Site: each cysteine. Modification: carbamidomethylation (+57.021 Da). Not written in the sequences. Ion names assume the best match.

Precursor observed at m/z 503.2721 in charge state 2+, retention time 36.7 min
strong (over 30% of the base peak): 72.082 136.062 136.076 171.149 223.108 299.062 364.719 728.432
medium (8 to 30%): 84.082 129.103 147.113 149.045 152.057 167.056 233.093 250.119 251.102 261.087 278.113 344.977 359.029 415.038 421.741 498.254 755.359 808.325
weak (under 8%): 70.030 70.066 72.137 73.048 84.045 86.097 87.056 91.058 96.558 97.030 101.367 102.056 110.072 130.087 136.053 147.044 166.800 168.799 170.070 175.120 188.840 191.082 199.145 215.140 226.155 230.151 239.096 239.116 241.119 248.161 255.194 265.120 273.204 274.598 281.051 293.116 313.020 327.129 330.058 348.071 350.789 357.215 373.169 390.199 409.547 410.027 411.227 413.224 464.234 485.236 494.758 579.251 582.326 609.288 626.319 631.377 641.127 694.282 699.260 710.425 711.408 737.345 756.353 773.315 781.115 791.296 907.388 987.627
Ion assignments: 147.113 -> y1 | 390.199 -> y3 | 631.377 -> y5 | 728.432 -> y6 | 364.719 -> y6++ | 421.741 -> y7++ | 278.113 -> b2 | 129.103 -> y1-H2O | 130.087 -> y1-NH3 | 373.169 -> y3-NH3 | 710.425 -> y6-H2O | 711.408 -> y6-NH3 | 413.224 -> y7-NH3++ | 261.087 -> b2-NH3 | 250.119 -> a2 | 494.758 -> precursor-NH3++ | 582.326 -> internal-PKINE | 70.066 -> imm P | 84.045 -> imm E-H2O | 84.082 -> imm K-NH3 | 86.097 -> imm L/I | 87.056 -> imm N | 102.056 -> imm E | 136.076 -> imm Y
What it could be:
1. YNPKINEK, 99%
Modifications: none; Molecular formula: C45H72N12O14; Explained intensity: 31%; Bond coverage: 5 of 7; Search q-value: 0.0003; Source protein: Probable glycine dehydrogenase (decarboxylating) subunit 2 (gcvPB, P64219); Residues: 84-91; Observed mass: 1004.530 Da; Order not shown by the fragments: K4-I5, N6-E7

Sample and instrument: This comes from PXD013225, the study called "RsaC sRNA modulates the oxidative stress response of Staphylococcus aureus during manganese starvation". Source organism: Staphylococcus aureus. Experimental condition: material: cytoplasmic proteins; method: label-free nanoLC-MS/MS. Protein digestion was performed with trypsin.